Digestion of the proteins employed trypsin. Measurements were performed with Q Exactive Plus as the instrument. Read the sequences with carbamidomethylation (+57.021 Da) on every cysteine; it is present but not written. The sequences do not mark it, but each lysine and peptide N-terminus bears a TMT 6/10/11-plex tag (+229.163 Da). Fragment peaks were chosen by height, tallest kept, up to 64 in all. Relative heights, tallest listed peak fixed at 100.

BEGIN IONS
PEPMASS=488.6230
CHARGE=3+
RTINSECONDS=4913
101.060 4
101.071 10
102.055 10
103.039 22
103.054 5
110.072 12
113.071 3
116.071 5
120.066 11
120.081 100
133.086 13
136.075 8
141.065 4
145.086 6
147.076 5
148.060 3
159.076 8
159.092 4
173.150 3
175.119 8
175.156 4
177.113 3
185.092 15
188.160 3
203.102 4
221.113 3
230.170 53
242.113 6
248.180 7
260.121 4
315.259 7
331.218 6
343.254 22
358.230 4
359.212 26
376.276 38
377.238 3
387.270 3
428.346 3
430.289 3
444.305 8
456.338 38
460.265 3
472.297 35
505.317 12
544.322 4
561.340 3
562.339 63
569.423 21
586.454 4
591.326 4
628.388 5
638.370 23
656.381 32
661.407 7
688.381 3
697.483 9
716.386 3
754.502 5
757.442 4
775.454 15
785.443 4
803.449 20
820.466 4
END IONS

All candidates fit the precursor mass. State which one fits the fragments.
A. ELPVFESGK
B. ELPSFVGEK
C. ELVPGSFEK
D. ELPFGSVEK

Option B, ELPSFVGEK.

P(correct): 0.99
What each peak is: 376.276 [y1], 505.317 [y2], 562.339 [y3], 661.407 [y4], 359.212 [b1], 472.297 [b2], 656.381 [b4], 803.449 [b5], 638.370 [b4-H2O], 785.443 [b5-H2O], 331.218 [a1], 444.305 [a2], 628.388 [a4], 775.454 [a5], 185.092 [PS internal], 102.055 [immonium E], 120.081 [immonium F], 230.170 [tag ion]